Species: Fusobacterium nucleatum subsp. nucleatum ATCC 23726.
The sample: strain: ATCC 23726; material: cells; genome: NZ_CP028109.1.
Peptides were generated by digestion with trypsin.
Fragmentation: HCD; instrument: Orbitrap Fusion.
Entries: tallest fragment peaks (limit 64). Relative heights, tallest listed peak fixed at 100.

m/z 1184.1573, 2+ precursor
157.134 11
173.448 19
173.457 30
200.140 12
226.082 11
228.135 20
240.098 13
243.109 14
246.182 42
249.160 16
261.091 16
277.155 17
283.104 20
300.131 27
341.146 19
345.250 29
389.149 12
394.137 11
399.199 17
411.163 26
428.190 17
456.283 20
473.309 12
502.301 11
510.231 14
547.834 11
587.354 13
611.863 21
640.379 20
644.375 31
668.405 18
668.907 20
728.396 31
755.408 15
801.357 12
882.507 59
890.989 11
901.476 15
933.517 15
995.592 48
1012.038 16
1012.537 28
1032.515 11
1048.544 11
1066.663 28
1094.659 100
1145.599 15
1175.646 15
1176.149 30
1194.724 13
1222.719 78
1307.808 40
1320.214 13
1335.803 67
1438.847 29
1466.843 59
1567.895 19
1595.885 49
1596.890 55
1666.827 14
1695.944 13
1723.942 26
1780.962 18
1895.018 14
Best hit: ALEGLRLELVQLMEQGNQVVK
Assignment confidence: 99%
Mods: none; Precursor mass error: +0.4 ppm; Matched intensity: 82%; Backbone bonds with an ion: 13 of 20; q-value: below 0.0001; Organism: Fusobacterium nucleatum; Order not shown by the fragments: A1-R6, L7-E8, V20-K21
Annotated peaks:
157.134,a2
200.140,internal VQ-CO
228.135,internal VQ
243.109,internal NQ
246.182,y2
261.091,internal ME
300.131,internal QGN
345.250,y3
389.149,internal MEQ
399.199,internal GNQV
428.190,internal QGNQ
456.283,y4-NH3
473.309,y4
547.834,b10^2
587.354,y5
611.863,b11^2
640.379,b6
644.375,y6
668.405,b12^2
668.907,b12^2 isotope
755.408,y7-NH3
882.507,b8
890.989,b16^2
901.476,y8
933.517,y16-H2O^2
995.592,b9
1012.038,b18^2
1012.537,b18^2 isotope
1032.515,y9
1066.663,a10
1094.659,b10
1145.599,y10
1175.646,precursor-NH3^2
1176.149,precursor-NH3^2 isotope
1194.724,a11
1222.719,b11
1307.808,a12
1335.803,b12
1438.847,a13
1466.843,b13
1567.895,a14
1595.885,b14
1596.890,b14 isotope
1695.944,a15
1723.942,b15
1780.962,b16
1895.018,b17